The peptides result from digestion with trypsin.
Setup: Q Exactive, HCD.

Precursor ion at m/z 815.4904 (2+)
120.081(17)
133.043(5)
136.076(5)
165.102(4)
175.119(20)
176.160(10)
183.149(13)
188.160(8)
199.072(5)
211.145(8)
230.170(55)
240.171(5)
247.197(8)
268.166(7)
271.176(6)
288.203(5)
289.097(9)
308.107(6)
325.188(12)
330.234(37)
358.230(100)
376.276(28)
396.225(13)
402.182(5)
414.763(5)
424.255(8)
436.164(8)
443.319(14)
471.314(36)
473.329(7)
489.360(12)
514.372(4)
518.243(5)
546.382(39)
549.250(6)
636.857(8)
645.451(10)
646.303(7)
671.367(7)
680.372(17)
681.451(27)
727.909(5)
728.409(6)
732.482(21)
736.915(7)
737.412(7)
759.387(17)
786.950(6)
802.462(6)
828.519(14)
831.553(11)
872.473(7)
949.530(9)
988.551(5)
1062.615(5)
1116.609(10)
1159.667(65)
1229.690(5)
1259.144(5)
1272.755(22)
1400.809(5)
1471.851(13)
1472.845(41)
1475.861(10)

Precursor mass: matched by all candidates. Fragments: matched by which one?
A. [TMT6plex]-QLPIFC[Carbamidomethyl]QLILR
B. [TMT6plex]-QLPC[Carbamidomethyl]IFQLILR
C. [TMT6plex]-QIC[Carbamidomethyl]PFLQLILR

A
Counting the matched b and y ions gives 15 for A, 12 for B and 11 for C.

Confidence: 0.99
Interpreted peaks: 120.081 (imm(F)), 133.043 (imm(C(cam))), 175.119 (y(1)), 183.149 (int LP-CO), 211.145 (int LP), 230.170 (intact tag), 271.176 (y(2)-NH3), 288.203 (y(2)), 289.097 (int C[Carbamidomethyl]Q), 308.107 (int FC[Carbamidomethyl]), 330.234 (a(1)), 358.230 (b(1)), 402.182 (int C[Carbamidomethyl]QL), 436.164 (int FC[Carbamidomethyl]Q), 443.319 (a(2)), 471.314 (b(2)), 514.372 (y(4)), 518.243 (int PIFC[Carbamidomethyl]), 549.250 (int IFC[Carbamidomethyl]Q), 646.303 (int PIFC[Carbamidomethyl]Q), 681.451 (b(4)), 759.387 (int PIFC[Carbamidomethyl]QL), 802.462 (y(6)), 828.519 (b(5)), 949.530 (y(7)), 988.551 (b(6)), 1062.615 (y(8)), 1116.609 (b(7)), 1159.667 (y(9)), 1229.690 (b(8)), 1272.755 (y(10))